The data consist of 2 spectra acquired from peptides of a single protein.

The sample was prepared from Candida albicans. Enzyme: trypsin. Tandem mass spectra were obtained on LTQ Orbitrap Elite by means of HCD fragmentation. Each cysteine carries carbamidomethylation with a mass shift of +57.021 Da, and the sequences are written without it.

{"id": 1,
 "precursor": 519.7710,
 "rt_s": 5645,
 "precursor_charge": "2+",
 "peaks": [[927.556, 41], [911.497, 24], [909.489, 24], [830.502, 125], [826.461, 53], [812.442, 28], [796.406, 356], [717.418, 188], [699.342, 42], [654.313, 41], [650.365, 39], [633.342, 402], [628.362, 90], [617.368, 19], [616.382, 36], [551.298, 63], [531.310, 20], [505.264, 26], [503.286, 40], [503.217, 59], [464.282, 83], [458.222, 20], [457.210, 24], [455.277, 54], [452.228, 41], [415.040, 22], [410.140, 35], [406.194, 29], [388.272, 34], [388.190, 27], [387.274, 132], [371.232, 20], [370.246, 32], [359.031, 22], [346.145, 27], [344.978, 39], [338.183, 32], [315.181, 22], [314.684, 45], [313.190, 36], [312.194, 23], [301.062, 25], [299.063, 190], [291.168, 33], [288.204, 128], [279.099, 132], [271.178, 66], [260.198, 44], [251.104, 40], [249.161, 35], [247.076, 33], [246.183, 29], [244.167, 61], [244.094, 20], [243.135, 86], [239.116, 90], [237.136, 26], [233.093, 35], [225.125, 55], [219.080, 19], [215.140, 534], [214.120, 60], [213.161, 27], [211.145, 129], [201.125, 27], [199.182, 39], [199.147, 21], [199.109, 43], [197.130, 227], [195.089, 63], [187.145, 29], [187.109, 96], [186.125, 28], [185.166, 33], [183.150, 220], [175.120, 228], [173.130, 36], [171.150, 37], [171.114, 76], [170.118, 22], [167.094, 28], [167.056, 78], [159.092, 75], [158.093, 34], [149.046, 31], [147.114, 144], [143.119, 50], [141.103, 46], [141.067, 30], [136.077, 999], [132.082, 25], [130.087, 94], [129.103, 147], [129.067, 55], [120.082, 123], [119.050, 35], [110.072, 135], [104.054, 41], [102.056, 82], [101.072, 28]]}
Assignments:
175.12  y1 +R
288.20  y2 +L
387.27  y3 +V
633.34  y5 +DM
796.41  y6 +Y
909.49  y7 +L
243.14  b2 +EL
158.09  y1-NH3
271.18  y2-NH3
370.25  y3-NH3
225.13  b2-H2O
388.19  b3-H2O
503.22  b4-H2O
102.06  a1
215.14  a2
185.17  VL-CO internal
213.16  VL internal
219.08  DM-CO internal
247.08  DM internal
251.10  YD-CO internal
279.10  YD internal
346.15  DMV internal
410.14  YDM internal
104.05  imm M
136.08  imm Y
Sequence: ELYDMVLR (confidence 99%)

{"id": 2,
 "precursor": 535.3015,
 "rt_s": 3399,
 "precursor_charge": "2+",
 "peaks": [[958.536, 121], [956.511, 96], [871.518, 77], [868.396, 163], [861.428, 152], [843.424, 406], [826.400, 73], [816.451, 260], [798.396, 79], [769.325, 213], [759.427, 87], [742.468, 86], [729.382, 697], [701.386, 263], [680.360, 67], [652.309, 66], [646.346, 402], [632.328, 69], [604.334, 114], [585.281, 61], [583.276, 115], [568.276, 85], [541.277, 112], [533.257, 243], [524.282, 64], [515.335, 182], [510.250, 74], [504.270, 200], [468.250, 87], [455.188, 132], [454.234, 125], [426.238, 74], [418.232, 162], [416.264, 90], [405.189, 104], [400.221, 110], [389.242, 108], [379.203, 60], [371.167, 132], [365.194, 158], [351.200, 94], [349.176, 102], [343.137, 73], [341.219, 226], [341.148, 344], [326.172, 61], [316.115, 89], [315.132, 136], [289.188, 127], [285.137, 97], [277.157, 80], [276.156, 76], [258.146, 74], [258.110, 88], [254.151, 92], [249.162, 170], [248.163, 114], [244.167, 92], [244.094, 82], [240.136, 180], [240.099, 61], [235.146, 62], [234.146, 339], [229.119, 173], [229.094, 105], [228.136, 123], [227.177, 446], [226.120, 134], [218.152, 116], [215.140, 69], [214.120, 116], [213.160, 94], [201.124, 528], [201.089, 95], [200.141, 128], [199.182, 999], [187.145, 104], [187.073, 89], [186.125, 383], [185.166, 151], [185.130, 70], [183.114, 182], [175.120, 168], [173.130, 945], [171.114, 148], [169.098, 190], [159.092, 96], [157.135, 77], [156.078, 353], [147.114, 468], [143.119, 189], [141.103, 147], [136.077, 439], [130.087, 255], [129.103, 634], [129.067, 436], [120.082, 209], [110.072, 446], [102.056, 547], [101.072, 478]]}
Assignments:
147.11  y1 +K
276.16  y2 +E
389.24  y3 +I
504.27  y4 +D
632.33  y5 +Q
729.38  y6 +P
365.19  y6^2+
843.42  y7 +N
956.51  y8 +L
227.18  b2 +IL
341.22  b3 +N
129.10  y1-H2O
130.09  y1-NH3
258.15  y2-H2O
826.40  y7-NH3
199.18  a2
341.15  PQD internal
454.23  PQDI internal
455.19  NPQD internal
583.28  PQDIE internal
101.07  imm Q
102.06  imm E
Sequence: ILNPQDIEK (confidence 99%)

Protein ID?
Very long-chain fatty acid transport protein (FAT1, Q59NN4).

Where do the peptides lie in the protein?
ELYDMVLR (103-110), ILNPQDIEK (455-463).

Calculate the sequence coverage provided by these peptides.
17 of its 650 residues (3%).